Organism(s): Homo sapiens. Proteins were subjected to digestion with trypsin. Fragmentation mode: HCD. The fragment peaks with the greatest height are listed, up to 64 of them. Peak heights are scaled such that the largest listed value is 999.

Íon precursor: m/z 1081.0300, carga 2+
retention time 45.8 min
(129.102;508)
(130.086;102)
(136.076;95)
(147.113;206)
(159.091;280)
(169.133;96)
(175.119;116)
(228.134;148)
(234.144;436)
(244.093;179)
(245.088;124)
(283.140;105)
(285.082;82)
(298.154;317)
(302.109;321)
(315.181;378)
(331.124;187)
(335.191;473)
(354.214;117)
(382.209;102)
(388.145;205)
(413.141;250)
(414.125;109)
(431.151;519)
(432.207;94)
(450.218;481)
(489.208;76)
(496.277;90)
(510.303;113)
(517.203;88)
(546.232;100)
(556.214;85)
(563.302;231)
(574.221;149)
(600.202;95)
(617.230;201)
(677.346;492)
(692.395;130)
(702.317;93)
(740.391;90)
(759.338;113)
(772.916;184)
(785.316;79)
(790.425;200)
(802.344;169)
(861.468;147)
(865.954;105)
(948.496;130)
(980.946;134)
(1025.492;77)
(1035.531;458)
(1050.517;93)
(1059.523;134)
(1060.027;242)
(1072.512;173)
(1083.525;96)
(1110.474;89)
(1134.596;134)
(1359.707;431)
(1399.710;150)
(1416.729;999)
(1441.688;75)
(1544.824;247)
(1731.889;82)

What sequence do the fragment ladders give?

Given a precursor m/z of 1081.0300 and a charge of 2+, the neutral mass equals 2160.045 Da.

y-ion ladder, read starting at the C-terminus, from H2O plus a proton (19.018):
y1 147.113: +128.095 = K
y2 234.144: +87.031 = S
y3 335.191: +101.047 = T
y4 450.218: +115.027 = D
y5 563.302: +113.084 = L/I
y6 677.346: +114.044 = N
y7 790.425: +113.079 = L/I
y8 861.468: +71.043 = A
y9 948.496: +87.028 = S
y10 1035.531: +87.035 = S
y11 1134.596: +99.065 = V
y13 1359.707: +225.111 = a gap, perhaps P + Q
y14 1416.729: +57.022 = G
y15 1544.824: +128.095 = K
Taking the last y ion from MH+ leaves 616.23 = a stretch of undetermined residues

Take a proton (1.007) as the start and read the b series from the N-terminus:
b 245.088: +244.081 = a gap, perhaps D + E, or M(+15.99) + P
b 302.109: +57.021 = G
b 431.151: +129.042 = E
b 617.230: +186.079 = W
b 802.344: +185.114 = a gap, perhaps G + K

Combined: <gap 244.081>GEWKG<gap 225.111>VSSALNLDTSK. These steps give only the mass of each gap. L is written for L/I.

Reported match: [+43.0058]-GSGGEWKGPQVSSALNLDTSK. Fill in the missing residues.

Gap 244.081 -> [+43.0058]-GSG (244.081)
Gap 225.111 -> PQ (225.111)
Calculated mass 2160.045 Da; observed 2160.045 Da.

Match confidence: 0.99
Peak identities:
129.102,y1-H2O
130.086,y1-NH3
147.113,y1
159.091,imm W
228.134,internal-QV
234.144,y2
244.093,internal-GGE
245.088,b3
283.140,internal-GPQ
302.109,b4
315.181,internal-WK
331.124,internal-SGGE
335.191,y3
382.209,internal-GPQV
413.141,b5-H2O
431.151,b5
432.207,y4-H2O
450.218,y4
563.302,y5
617.230,b6
677.346,y6
772.916,y15²⁺
785.316,b8-NH3
790.425,y7
802.344,b8
861.468,y8
865.954,y16²⁺
948.496,y9
1035.531,y10
1072.512,precursor-NH3²⁺
1134.596,y11
1359.707,y13
1399.710,y14-NH3
1416.729,y14
1544.824,y15